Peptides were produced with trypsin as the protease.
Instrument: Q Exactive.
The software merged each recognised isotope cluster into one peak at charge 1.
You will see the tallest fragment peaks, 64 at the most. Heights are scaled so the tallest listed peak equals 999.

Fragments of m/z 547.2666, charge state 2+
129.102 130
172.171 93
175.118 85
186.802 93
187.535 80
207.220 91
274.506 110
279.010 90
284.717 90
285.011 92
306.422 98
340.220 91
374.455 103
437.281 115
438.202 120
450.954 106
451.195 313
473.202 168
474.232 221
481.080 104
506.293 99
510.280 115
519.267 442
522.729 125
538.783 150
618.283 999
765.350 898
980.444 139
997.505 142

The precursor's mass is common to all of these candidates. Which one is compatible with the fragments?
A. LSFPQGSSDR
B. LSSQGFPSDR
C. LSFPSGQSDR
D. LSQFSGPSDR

LSQFSGPSDR, candidate D. Matched b and y ion counts: 2 for A, 3 for B, 2 for C and 5 for D.

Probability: 0.99
Explained peaks:
175.118 → y1
474.232 → y4
618.283 → y6
765.350 → y7
980.444 → y9
438.202 → y8-H2O^2+